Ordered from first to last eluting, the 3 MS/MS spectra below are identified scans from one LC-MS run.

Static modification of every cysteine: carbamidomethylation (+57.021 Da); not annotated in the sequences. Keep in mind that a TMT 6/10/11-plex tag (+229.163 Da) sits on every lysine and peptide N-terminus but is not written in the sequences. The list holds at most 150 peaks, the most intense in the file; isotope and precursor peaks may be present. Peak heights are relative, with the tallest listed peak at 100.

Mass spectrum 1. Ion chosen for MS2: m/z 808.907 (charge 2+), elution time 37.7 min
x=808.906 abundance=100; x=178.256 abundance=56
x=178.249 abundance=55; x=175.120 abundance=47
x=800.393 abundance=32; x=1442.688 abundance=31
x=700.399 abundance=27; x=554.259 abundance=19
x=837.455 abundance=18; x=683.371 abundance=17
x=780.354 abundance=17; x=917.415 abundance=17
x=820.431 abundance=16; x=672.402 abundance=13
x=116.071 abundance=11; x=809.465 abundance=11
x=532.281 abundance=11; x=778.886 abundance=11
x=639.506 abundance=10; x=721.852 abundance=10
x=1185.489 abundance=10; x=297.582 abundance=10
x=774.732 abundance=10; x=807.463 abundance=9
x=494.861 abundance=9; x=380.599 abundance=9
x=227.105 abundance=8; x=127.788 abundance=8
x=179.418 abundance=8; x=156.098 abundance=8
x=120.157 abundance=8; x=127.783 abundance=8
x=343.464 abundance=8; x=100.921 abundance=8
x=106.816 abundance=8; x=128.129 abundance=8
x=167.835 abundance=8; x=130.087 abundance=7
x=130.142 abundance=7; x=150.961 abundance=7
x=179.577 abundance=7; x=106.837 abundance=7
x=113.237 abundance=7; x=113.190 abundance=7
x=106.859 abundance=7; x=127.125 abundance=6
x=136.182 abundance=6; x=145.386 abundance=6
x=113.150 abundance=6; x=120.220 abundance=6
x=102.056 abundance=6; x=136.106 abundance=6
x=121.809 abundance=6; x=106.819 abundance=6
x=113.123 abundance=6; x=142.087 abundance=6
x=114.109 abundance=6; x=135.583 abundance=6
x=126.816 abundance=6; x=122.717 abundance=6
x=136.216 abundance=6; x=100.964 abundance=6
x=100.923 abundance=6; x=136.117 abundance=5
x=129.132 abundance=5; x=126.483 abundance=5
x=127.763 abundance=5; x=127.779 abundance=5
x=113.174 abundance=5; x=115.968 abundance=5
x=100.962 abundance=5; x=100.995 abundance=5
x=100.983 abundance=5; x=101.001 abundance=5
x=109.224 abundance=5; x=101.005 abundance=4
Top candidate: RNAEHPEYTDR (90%)
Matched peaks:
- E immonium, 102.056
- tag reporter, 127.125
- tag reporter, 128.129
- tag reporter, 129.132
- tag reporter, 130.142
- y1+, 175.120
- b7++, 532.281
- y4+, 554.259
- a4+, 672.402
- b4-NH3+, 683.371
- b4+, 700.399
- b10++, 721.852
- y6+, 780.354
- precursor-NH3++, 800.393
- precursor++, 808.906
- a5+, 809.465
- b5-NH3+, 820.431
- b5+, 837.455
- y7+, 917.415
- b10+, 1442.688

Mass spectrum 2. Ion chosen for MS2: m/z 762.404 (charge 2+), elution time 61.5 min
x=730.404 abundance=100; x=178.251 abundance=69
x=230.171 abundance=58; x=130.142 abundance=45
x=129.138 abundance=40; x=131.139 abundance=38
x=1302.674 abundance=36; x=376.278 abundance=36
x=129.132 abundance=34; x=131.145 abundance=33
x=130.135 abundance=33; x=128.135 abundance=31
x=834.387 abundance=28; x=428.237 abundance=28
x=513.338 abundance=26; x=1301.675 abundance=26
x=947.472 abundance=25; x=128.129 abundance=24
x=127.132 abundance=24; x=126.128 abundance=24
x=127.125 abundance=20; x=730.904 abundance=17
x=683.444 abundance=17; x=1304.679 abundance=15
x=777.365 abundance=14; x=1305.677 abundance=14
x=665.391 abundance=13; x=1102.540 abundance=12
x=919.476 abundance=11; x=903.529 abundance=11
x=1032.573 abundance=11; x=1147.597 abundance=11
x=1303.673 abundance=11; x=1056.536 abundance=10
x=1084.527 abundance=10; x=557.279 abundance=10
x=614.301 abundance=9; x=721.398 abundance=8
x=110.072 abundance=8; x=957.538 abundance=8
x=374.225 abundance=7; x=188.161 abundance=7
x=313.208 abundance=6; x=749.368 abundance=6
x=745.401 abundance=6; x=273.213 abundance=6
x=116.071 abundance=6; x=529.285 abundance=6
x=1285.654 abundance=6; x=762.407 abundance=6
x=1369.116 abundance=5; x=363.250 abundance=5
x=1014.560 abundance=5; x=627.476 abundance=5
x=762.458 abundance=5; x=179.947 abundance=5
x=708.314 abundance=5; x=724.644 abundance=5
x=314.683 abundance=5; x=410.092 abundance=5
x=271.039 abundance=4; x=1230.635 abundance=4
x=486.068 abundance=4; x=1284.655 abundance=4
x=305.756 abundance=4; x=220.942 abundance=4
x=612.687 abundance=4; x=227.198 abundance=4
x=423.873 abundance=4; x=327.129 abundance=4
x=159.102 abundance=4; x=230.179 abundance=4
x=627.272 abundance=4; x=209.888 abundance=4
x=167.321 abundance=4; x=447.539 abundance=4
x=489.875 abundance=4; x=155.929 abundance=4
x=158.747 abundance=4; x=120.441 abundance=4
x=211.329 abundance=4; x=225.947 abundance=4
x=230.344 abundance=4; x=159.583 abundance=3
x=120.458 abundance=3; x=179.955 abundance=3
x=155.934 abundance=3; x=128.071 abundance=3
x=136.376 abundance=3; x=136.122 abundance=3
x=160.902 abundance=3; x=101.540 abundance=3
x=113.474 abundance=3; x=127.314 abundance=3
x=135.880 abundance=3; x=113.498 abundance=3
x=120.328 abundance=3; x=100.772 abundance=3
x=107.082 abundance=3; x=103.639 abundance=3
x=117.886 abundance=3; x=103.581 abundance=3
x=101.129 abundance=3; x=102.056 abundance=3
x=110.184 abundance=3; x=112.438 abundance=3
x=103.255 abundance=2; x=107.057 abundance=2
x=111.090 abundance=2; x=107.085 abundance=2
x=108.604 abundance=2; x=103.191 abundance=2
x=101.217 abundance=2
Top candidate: M(+15.99)DEGYGLHK (90%)
Matched peaks:
- E immonium, 102.056
- H immonium, 110.072
- tag reporter, 126.128
- tag reporter, 127.125
- tag reporter, 127.132
- tag reporter, 128.129
- tag reporter, 128.135
- tag reporter, 129.132
- tag reporter, 129.138
- tag reporter, 130.135
- tag reporter, 130.142
- tag reporter, 131.139
- tag reporter, 131.145
- tag ion, 230.171
- y1+, 376.278
- b2-CH4SO+, 428.237
- y2+, 513.338
- b3-CH4SO+, 557.279
- b4-CH4SO+, 614.301
- y4+, 683.444
- precursor-CH4SO++, 730.404
- precursor-CH4SO++ 13C, 730.904
- precursor++, 762.407
- b5-CH4SO+, 777.365
- b6-CH4SO+, 834.387
- y6+, 903.529
- b7-CH4SO+, 947.472
- y7-H2O+, 1014.560
- y7+, 1032.573
- b8-CH4SO+, 1084.527
- y8+, 1147.597

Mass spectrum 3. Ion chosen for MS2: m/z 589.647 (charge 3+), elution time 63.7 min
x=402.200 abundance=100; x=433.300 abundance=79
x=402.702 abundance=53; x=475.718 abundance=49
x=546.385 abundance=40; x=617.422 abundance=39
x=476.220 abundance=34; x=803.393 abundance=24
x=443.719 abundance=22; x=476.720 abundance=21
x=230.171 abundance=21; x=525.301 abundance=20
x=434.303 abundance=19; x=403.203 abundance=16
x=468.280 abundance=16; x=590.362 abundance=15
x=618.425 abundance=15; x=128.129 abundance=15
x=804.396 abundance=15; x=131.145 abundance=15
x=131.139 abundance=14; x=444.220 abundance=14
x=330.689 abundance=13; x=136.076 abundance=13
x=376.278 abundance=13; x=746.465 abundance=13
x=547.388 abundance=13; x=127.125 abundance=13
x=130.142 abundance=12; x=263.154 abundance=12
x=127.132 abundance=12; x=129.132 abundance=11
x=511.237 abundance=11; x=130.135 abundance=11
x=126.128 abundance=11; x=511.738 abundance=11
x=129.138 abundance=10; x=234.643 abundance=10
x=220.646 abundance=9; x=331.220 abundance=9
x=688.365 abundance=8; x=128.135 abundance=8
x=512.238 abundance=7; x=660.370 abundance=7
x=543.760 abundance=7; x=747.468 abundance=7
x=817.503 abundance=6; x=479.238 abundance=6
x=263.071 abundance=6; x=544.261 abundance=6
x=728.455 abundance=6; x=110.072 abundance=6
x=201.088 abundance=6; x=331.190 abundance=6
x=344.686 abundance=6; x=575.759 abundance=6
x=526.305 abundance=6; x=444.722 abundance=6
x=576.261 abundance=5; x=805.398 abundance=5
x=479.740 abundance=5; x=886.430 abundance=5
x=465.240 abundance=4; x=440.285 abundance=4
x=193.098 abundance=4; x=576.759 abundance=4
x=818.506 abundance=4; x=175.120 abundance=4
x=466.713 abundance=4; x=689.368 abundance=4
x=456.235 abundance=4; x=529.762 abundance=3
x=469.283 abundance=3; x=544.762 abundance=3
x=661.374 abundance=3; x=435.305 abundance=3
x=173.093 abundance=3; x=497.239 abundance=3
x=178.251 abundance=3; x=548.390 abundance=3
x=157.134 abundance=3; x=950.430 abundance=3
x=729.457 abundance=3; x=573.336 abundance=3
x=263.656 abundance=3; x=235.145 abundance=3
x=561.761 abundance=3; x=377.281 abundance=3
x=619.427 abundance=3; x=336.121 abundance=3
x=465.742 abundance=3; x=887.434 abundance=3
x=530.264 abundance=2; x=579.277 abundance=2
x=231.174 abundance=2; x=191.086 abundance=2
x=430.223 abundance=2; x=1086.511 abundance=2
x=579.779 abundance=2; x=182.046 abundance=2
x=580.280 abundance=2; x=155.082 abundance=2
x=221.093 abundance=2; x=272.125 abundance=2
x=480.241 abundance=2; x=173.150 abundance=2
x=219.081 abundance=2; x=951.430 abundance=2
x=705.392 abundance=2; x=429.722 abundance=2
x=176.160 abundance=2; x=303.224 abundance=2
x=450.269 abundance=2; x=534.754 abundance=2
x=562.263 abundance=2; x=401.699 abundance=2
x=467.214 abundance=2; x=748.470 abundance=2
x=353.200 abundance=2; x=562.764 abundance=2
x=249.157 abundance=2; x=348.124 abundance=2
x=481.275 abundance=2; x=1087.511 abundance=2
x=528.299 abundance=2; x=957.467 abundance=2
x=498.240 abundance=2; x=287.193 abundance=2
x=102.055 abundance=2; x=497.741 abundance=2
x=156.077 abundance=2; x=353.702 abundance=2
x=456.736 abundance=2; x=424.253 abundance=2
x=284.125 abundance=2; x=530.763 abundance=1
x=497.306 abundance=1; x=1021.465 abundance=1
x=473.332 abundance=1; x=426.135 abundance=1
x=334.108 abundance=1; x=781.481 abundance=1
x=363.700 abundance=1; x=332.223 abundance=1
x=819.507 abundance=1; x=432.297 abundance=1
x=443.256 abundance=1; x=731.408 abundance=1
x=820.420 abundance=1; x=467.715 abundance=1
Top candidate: THGYDM(+15.99)AEALGK (99%)
Matched peaks:
- E immonium, 102.055
- H immonium, 110.072
- tag reporter, 126.128
- tag reporter, 127.125
- tag reporter, 127.132
- tag reporter, 128.129
- tag reporter, 128.135
- tag reporter, 129.132
- tag reporter, 129.138
- tag reporter, 130.135
- tag reporter, 130.142
- tag reporter, 131.139
- tag reporter, 131.145
- Y immonium, 136.076
- AE-CO internal, 173.093
- M(+15.99)A-CO internal, 191.086
- GY-CO internal, 193.098
- AE internal, 201.088
- M(+15.99)A internal, 219.081
- GY internal, 221.093
- tag ion, 230.171
- tag ion 13C, 231.174
- b2++, 234.643
- b2++ 13C, 235.145
- DM(+15.99) internal, 263.071
- b3++, 263.154
- b3++ 13C, 263.656
- AEA internal, 272.125
- a1+, 303.224
- b1+, 331.220
- b1+ 13C, 332.223
- DM(+15.99)A internal, 334.108
- GYD internal, 336.121
- b4++, 344.686
- M(+15.99)AE internal, 348.124
- y1+, 376.278
- y1+ 13C, 377.281
- b5++, 402.200
- b5++ 13C, 402.702
- b5++ 13C2, 403.203
- YDM(+15.99) internal, 426.135
- y2+, 433.300
- y2+ 13C, 434.303
- y2+ 13C2, 435.305
- a2+, 440.285
- b2-H2O+, 450.269
- b6-H2O++, 466.713
- b6-H2O++ 13C, 467.214
- b6-H2O++ 13C2, 467.715
- b2+, 468.280
- b2+ 13C, 469.283
- b6++, 475.718
- b6++ 13C, 476.220
- b6++ 13C2, 476.720
- a3+, 497.306
- b7++, 511.237
- b7++ 13C, 511.738
- b7++ 13C2, 512.238
- b3+, 525.301
- b3+ 13C, 526.305
- y3+, 546.385
- y3+ 13C, 547.388
- y3+ 13C2, 548.390
- b8++, 575.759
- b8++ 13C, 576.261
- b8++ 13C2, 576.759
- y4+, 617.422
- y4+ 13C, 618.425
- y4+ 13C2, 619.427
- a4+, 660.370
- a4+ 13C, 661.374
- b4+, 688.365
- b4+ 13C, 689.368
- y5-H2O+, 728.455
- y5-H2O+ 13C, 729.457
- y5+, 746.465
- y5+ 13C, 747.468
- y5+ 13C2, 748.470
- b5+, 803.393
- b5+ 13C, 804.396
- b5+ 13C2, 805.398
- y6+, 817.503
- y6+ 13C, 818.506
- y6+ 13C2, 819.507
- b6-CH4SO+, 886.430
- b6-CH4SO+ 13C, 887.434
- b6+, 950.430
- b6+ 13C, 951.430
- b7-CH4SO+, 957.467
- b7+, 1021.465
- b8-CH4SO+, 1086.511
- b8-CH4SO+ 13C, 1087.511

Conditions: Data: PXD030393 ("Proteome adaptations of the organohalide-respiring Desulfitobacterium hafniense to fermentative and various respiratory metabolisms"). The sample under study is from Desulfitobacterium hafniense DCB-2. The sample: strain: DCB-2; material: cells; extract: OFF-Gel peptide fraction; fraction: 05. The proteins underwent trypsin digestion. Instrument and fragmentation method: Orbitrap Fusion Lumos, HCD.